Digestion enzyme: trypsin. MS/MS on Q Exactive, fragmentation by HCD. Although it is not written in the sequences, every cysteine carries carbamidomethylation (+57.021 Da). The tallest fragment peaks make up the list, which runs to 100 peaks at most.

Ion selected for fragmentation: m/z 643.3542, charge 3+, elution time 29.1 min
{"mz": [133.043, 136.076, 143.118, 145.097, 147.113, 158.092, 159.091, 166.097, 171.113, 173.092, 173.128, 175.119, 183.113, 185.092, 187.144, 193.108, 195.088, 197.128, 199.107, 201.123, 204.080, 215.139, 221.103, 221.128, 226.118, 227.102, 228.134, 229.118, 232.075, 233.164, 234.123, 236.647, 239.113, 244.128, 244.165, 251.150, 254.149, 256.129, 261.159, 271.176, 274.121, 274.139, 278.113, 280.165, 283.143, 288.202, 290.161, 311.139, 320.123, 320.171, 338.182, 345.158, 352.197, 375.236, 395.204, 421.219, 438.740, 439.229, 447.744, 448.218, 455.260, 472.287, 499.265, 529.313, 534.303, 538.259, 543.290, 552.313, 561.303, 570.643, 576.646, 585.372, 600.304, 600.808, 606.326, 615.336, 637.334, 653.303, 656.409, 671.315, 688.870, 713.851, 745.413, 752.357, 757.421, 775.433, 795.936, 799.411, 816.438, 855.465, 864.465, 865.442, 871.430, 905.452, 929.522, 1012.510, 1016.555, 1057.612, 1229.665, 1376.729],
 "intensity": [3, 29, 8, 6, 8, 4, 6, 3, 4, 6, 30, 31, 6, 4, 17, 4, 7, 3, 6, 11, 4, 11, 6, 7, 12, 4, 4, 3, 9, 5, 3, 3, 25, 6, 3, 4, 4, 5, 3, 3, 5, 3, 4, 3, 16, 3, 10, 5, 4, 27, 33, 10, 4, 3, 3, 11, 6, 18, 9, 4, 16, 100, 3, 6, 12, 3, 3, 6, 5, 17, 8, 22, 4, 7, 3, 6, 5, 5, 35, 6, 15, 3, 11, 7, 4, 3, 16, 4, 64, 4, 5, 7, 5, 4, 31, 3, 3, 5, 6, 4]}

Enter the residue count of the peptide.
It contains 17 residues.

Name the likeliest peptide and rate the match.
SIHTLFGDKLCAIPSLR - near certain

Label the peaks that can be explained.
{"y(1)": 175.119, "y(2)": 288.202, "y(3)": 375.236, "y(4)": 472.287, "y(4)++": 236.647, "y(5)": 585.372, "y(6)": 656.409, "y(7)": 816.438, "y(8)": 929.522, "y(9)": 1057.612, "y(9)++": 529.313, "y(11)": 1229.665, "y(11)++": 615.336, "y(12)": 1376.729, "y(12)++": 688.870, "y(13)++": 745.413, "y(14)++": 795.936, "y(15)++": 864.465, "y(15)+++": 576.646, "b(2)": 201.123, "b(3)": 338.182, "b(4)": 439.229, "b(5)": 552.313, "b(8)": 871.430, "y(1)-NH3": 158.092, "y(2)-NH3": 271.176, "y(4)-NH3": 455.260, "y(4)-NH3++": 228.134, "y(7)-NH3": 799.411, "y(11)-H2O++": 606.326, "y(15)-H2O++": 855.465, "b(2)-H2O": 183.113, "b(3)-H2O": 320.171, "b(4)-H2O": 421.219, "b(5)-H2O": 534.303, "a(2)": 173.128, "internal-PS": 185.092, "internal-TL-CO": 187.144, "internal-TL-H2O": 197.128, "internal-CA-CO": 204.080, "internal-TL": 215.139, "internal-HT-H2O": 221.103, "internal-CA": 232.075, "internal-LF-CO": 233.164, "internal-HT": 239.113, "internal-DK": 244.128, "internal-IH": 251.150, "internal-LF": 261.159, "internal-LC": 274.121, "internal-FGD": 320.123, "internal-LCA": 345.158, "internal-IHT": 352.197, "internal-FGDK": 448.218, "internal-HTLF": 499.265, "imm. C(cam)": 133.043}